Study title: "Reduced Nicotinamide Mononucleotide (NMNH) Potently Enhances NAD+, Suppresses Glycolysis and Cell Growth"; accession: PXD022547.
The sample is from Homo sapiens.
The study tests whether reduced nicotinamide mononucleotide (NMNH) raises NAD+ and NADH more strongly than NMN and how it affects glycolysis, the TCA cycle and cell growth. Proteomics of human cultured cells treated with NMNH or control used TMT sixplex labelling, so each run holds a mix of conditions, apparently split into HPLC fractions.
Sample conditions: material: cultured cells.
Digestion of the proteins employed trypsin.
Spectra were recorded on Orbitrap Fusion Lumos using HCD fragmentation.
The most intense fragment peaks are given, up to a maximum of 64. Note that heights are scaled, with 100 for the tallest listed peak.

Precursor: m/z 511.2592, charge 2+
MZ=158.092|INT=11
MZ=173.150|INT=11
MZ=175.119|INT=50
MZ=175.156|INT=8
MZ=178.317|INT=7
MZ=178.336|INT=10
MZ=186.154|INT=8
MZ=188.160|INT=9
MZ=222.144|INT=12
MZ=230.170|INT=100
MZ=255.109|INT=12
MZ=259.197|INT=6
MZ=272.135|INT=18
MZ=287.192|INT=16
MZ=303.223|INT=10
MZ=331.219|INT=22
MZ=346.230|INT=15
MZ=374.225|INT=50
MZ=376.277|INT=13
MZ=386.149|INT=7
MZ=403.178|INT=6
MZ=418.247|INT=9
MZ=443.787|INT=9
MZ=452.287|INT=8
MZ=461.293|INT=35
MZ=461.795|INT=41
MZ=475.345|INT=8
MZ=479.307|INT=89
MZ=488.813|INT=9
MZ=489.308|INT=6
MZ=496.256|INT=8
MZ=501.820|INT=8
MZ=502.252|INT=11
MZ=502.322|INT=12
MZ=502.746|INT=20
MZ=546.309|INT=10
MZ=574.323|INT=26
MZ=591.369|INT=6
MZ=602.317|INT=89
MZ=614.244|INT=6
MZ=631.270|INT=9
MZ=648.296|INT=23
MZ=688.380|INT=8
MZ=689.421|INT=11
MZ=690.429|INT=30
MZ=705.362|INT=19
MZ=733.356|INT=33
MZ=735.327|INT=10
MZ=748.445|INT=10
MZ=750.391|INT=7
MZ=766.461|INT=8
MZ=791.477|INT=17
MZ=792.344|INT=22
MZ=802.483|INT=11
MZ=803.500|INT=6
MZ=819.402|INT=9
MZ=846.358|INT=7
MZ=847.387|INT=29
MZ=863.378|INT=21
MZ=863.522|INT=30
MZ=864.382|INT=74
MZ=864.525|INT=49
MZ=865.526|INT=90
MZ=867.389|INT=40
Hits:
* [+229.1629]-GSPMMNR - almost certain
Precursor error: -0.9 ppm
Cleavages seen: 5 of 6
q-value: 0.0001
Protein match: Nuclear receptor corepressor 1 (NCOR1, O75376)
Measured neutral mass: 1020.504 Da
Residues whose order the peaks leave open: P3-M4
Ion assignments: whole tag = 230.170; b_4 = 602.317; y_1 = 175.119; b_2 = 374.225; b_5 = 733.356; a_4 = 574.323; y_5 = 648.296; p-NH3++ = 502.746; a_5 = 705.362; y_2-NH3 = 272.135; b_1 = 287.192; a_2 = 346.230; p-H2O++ = 502.252; y_1-NH3 = 158.092; y_6 = 735.327; y_5-NH3 = 631.270; y_3-NH3 = 403.178; a_1 = 259.197